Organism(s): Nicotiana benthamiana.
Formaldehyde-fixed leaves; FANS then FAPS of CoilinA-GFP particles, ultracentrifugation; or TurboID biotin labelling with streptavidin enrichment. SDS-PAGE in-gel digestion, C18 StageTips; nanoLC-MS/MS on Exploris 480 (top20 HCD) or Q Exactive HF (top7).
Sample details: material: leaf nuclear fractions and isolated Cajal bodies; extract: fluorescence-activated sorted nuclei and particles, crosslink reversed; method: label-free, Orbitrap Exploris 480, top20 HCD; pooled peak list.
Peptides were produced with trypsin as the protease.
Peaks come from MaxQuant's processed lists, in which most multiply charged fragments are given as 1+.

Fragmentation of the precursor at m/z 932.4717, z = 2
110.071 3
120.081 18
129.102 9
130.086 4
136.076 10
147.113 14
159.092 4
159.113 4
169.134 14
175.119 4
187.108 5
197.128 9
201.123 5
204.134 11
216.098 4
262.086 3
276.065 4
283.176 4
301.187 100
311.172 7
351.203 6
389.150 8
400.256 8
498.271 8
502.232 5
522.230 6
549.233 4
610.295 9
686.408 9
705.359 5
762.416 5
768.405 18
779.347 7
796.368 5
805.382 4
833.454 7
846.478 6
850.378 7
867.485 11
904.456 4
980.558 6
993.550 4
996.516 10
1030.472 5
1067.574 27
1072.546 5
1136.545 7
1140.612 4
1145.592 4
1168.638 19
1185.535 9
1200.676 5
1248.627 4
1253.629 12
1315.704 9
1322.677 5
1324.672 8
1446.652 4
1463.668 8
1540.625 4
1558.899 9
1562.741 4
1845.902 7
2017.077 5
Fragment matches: 147.113 = y1, 351.203 = y3, 498.271 = y4, 768.405 = y7, 980.558 = y9, 1168.638 = y11, 1315.704 = y12, 187.108 = b2, 549.233 = b5, 129.102 = y1-H2O, 130.086 = y1-NH3, 159.113 = a2, 120.081 = immonium F
Peptide candidates:
1) SVTNM[Oxidation]FTSIVGNVFGFK (confidence 99%)
Chemical formula: C85H130N20O25S | Precursor error: +2.8 ppm | Backbone bonds with an ion: 8 of 16 | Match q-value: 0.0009 | Precursor neutral mass: 1862.929 Da | Peptide ends: one end was not made by the enzyme